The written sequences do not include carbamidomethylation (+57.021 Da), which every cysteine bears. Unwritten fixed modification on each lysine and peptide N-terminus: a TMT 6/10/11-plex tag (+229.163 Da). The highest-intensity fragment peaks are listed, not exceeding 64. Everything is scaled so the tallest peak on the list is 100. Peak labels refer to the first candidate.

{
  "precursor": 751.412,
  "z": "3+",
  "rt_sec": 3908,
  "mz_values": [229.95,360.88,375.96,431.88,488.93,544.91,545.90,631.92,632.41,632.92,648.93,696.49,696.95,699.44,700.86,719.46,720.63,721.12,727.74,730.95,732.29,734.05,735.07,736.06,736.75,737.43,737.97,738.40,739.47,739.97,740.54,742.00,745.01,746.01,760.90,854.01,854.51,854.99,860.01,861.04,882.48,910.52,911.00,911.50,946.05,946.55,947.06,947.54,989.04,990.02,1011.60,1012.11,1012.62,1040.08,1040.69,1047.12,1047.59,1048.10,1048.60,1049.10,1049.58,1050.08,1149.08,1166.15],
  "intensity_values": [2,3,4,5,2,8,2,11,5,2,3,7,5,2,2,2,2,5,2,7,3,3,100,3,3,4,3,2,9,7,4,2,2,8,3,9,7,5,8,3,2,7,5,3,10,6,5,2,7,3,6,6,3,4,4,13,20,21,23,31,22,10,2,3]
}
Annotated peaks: {"631.92": "y6^2 or y3-NH3", "946.05": "y11^2", "854.01": "y9^2", "544.91": "b3", "860.01": "b5", "746.01": "y4", "696.49": "y7^2", "730.95": "b4", "989.04": "b6", "431.88": "b2", "375.96": "y1", "861.04": "b5+i", "990.02": "b6+i", "360.88": "b1", "648.93": "y3", "545.90": "b3+i", "488.93": "y2", "1149.08": "b7"}
Peptide call: MALWEECKPCLK, strong
PTMs: only the fixed ones; Chemical formula: C92[13C]12H169N20[15N]3O25S3; Share of listed intensity explained: 21%; Bonds covered: 11 of 11; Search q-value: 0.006; Source protein: Clusterin (CLU, P10909); Residues: 107-118; Organism: Homo sapiens; Peptide ends: one end was not made by the enzyme; Stretches of unproven order: none

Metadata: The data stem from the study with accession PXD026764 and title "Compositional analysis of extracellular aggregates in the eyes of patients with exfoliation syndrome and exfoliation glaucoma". The specimen is from Homo sapiens. Sample conditions: material: lens capsule; fraction: 35% acetonitrile elution step. Digestion was done with trypsin. Mass spectrometer: Orbitrap Fusion. Fragmentation method: CID. Fragment m/z values are accurate only to about 0.5.